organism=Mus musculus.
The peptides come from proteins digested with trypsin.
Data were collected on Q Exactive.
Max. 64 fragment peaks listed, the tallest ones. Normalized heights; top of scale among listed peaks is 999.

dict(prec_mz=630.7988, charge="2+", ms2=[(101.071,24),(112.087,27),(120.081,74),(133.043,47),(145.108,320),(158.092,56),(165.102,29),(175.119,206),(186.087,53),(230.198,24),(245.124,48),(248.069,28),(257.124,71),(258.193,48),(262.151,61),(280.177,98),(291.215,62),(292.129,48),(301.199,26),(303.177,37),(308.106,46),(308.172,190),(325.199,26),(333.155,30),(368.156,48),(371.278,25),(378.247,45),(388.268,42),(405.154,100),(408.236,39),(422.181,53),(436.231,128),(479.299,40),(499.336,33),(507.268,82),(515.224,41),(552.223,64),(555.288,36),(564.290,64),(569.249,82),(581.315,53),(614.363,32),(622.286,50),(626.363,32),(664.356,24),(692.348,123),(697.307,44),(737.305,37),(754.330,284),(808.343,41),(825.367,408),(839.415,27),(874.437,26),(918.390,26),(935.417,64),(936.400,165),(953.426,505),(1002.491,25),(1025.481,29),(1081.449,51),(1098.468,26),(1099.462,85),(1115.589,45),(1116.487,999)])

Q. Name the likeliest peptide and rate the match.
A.
1. (itraq4)-YQAGQFC(cam)SR [99%]

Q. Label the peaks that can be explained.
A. 101.071: imm Q, 112.087: imm R-NH3, 120.081: imm F, 133.043: imm C(cam), 145.108: intact tag, 158.092: y_1-NH3, 175.119: y_1, 186.087: GQ internal, 245.124: y_2-NH3, 248.069: C(cam)S internal, 257.124: QAG internal, 262.151: y_2, 280.177: a_1, 308.106: FC(cam) internal, 308.172: b_1, 333.155: GQF internal, 405.154: y_3-NH3, 408.236: a_2, 422.181: y_3, 436.231: b_2, 507.268: b_3, 552.223: y_4-NH3, 564.290: b_4, 569.249: y_4, 622.286: p-NH3^2, 664.356: a_5, 692.348: b_5, 697.307: y_5, 737.305: y_6-NH3, 754.330: y_6, 808.343: y_7-NH3, 825.367: y_7, 839.415: b_6, 935.417: y_8-H2O, 936.400: y_8-NH3, 953.426: y_8

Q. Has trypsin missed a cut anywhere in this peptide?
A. No missed cleavages.

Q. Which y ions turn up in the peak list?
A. y1, y2, y3, y4, y5, y6, y7 and y8.

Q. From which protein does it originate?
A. GLIPR1-like protein 2 (Glipr1l2, Q9CQ35), residues 202 to 210.